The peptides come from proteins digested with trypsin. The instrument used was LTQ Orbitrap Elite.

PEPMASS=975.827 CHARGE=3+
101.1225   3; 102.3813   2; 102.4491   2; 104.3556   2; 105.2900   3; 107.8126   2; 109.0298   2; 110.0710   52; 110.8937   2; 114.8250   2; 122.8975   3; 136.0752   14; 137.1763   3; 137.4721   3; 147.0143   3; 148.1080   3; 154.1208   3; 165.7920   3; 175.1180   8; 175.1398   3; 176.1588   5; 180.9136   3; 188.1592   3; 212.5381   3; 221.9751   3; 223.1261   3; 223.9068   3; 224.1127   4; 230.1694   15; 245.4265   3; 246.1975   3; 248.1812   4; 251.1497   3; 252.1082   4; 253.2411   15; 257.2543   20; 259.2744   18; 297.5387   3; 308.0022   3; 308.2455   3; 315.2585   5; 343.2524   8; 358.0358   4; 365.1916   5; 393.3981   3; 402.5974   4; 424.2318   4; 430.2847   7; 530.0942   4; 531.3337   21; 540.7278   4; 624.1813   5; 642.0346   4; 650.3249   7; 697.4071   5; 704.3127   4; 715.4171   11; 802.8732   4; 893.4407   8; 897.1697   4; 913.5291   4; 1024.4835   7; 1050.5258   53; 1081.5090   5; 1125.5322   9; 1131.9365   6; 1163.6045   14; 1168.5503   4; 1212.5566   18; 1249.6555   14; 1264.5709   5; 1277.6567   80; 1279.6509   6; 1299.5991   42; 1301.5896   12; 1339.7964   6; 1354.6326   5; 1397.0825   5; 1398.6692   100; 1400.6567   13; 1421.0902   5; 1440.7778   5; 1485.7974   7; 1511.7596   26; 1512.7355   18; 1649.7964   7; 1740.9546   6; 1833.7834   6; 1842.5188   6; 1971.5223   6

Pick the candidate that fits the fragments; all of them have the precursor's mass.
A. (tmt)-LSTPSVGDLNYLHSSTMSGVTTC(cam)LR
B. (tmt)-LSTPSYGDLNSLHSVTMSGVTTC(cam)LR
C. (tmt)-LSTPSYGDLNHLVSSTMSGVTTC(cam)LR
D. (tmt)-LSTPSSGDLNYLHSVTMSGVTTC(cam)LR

Option C. Match counts for b and y ions: 11 for A, 12 for B, 16 for C and 9 for D.

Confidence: 0.99
What each peak is: 110.0710 imm. H, 136.0752 imm. Y, 175.1180 y(1), 224.1127 internal NH-CO, 230.1694 cleaved tag, 251.1497 internal HL, 252.1082 internal NH, 315.2585 a(1), 343.2524 b(1), 365.1916 internal LNH, 430.2847 b(2), 531.3337 b(3), 650.3249 y(5), 697.4071 b(5)-H2O, 715.4171 b(5), 893.4407 y(8), 1024.4835 y(9), 1050.5258 b(8), 1125.5322 y(10), 1163.6045 b(9), 1212.5566 y(11), 1249.6555 a(10), 1277.6567 b(10), 1299.5991 y(12), 1398.6692 y(13), 1511.7596 y(14)